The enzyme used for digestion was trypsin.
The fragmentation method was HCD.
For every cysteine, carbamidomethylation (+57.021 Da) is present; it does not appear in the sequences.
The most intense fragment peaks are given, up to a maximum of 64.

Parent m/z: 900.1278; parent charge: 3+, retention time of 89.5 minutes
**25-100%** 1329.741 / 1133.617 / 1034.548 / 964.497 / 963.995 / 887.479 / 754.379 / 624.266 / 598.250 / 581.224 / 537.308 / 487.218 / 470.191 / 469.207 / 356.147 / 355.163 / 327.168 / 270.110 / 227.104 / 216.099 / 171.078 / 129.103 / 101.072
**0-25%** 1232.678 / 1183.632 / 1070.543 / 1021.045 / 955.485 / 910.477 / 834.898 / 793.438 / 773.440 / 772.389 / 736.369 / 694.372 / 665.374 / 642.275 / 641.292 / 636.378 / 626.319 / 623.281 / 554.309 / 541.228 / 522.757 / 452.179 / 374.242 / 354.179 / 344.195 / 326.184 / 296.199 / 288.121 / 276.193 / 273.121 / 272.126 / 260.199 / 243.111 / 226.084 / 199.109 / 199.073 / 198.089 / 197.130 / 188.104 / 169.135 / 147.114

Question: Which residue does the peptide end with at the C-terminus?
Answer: Lysine (K).

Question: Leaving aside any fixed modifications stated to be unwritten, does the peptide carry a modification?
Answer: Yes, the peptide has deamidation on N5.

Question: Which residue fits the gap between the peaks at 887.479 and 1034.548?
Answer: The gap is 147.069, which matches phenylalanine (F), residue mass 147.068.

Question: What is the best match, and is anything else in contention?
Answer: QSGVN(deam)ATLPEENQPVVFNHVYNIK
Assignment confidence: very strong

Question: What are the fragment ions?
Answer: y1 at 147.114; y2 at 260.199; y3 at 374.242; y4 at 537.308; y5 at 636.378; y6 at 773.440; y7 at 887.479; y8 at 1034.548; y9 at 1133.617; y10 at 1232.678; y11 at 1329.741; y11^2 at 665.374; y16^2 at 963.995; b2 at 216.099; b3 at 273.121; b5 at 487.218; b8 at 772.389; y1-H2O at 129.103; y16-NH3^2 at 955.485; b2-H2O at 198.089; b2-NH3 at 199.073; b4-H2O at 354.179; b4-NH3 at 355.163; b5-H2O at 469.207; b5-NH3 at 470.191; b6-NH3 at 541.228; b7-H2O at 641.292; b7-NH3 at 642.275; b8-H2O at 754.379; a1 at 101.072; a2 at 188.104; int(PV-CO) at 169.135; int(PV) at 197.130; int(PE-CO) at 199.109; int(PE) at 227.104; int(NQ) at 243.111; int(N(deam)AT-H2O) at 270.110; int(GVN(deam)) at 272.126; int(N(deam)AT) at 288.121; int(PVV) at 296.199; int(PEE) at 356.147; int(PEENQ) at 598.250; int(PVVFNH) at 694.372; y16^2 13C at 964.497